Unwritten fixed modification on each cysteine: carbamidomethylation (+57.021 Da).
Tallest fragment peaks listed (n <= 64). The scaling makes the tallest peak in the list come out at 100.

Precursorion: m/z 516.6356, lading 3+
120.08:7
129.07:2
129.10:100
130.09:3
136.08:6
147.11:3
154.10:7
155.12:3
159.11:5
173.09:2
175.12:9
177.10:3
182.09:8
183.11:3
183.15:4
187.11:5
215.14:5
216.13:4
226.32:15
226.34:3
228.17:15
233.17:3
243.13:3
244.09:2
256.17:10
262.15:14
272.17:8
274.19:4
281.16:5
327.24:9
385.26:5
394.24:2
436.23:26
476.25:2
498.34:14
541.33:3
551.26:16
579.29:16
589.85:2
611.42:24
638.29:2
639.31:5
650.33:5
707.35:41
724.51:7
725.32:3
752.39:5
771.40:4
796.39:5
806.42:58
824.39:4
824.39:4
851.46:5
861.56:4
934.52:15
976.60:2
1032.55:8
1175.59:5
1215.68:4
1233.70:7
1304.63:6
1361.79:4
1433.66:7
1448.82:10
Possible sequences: {"VSKEQDHIIIIPR": "confident, 99%"}
Protein match: Gamma-adducin (Add3, Q62847); Position in protein: 165-177; Order not shown by the fragments: E4-Q5
Explained peaks:
120.08:7 [unknown]
129.07:2 [unknown]
129.10:100 [unknown]
130.09:3 [unknown]
136.08:6 [unknown]
147.11:3 [unknown]
154.10:7 [unknown]
155.12:3 [unknown]
159.11:5 [a2]
173.09:2 [unknown]
175.12:9 [y1]
177.10:3 [unknown]
182.09:8 [unknown]
183.11:3 [unknown]
183.15:4 [unknown]
187.11:5 [b2]
215.14:5 [unknown]
216.13:4 [unknown]
226.32:15 [unknown]
226.34:3 [unknown]
228.17:15 [unknown]
233.17:3 [unknown]
243.13:3 [unknown]
244.09:2 [unknown]
256.17:10 [unknown]
262.15:14 [unknown]
272.17:8 [y2]
274.19:4 [unknown]
281.16:5 [unknown]
327.24:9 [unknown]
385.26:5 [y3]
394.24:2 [unknown]
436.23:26 [unknown]
476.25:2 [unknown]
498.34:14 [y4]
541.33:3 [unknown]
551.26:16 [unknown]
579.29:16 [unknown]
589.85:2 [unknown]
611.42:24 [y5]
638.29:2 [unknown]
639.31:5 [unknown]
650.33:5 [unknown]
707.35:41 [unknown]
724.51:7 [y6]
725.32:3 [unknown]
752.39:5 [unknown]
771.40:4 [unknown]
796.39:5 [a7]
806.42:58 [unknown]
824.39:4 [b7]
824.39:4 [unknown]
851.46:5 [unknown]
861.56:4 [y7]
934.52:15 [unknown]
976.60:2 [y8]
1032.55:8 [b9-H2O]
1175.59:5 [unknown]
1215.68:4 [y10-H2O]
1233.70:7 [y10]
1304.63:6 [unknown]
1361.79:4 [y11]
1433.66:7 [unknown]
1448.82:10 [y12]

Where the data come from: organism=Rattus norvegicus. The sample: strain: Brown Norway; material: visual cortex. enzyme=trypsin. Spectra from Orbitrap Exploris 480.